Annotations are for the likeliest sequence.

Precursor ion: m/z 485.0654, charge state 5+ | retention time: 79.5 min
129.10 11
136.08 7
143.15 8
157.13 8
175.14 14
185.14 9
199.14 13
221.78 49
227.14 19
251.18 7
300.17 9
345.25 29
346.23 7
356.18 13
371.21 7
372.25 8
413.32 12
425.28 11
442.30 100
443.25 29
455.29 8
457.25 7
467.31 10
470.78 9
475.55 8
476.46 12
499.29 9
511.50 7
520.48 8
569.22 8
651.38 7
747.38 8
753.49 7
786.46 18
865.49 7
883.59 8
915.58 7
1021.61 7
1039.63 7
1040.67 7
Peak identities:
y1	175.14
y3	345.25
y4	442.30
y4^2+	221.78
y8	786.46
y9	915.58
b8	883.59
b10	1039.63
b10^2+	520.48
y1-H2O	157.13
y4-NH3	425.28
b4-H2O	455.29
b6-H2O	651.38
b7-NH3	753.49
b8-H2O	865.49
b10-H2O	1021.61
y4 iso1	443.25
Potential peptides: {"EQSKPVTIVGLQPEEGSSIPGIR": "90%"}
Chemical formula: C105H177N29O36 | Monoisotopic mass: 2420.2911 Da | Precursor mass error: -0.2 ppm | Intensity explained: 61% | Bond coverage: 7 of 22 | Measured neutral mass: 2420.291 Da | Order not shown by the fragments: E1-I8, V9-G10, L11-E14, G16-I19, G21-I22

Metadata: Digest: trypsin. Spectra from Orbitrap Fusion, fragmentation method HCD. Low-resolution MS/MS; allow 0.5 m/z on fragment masses.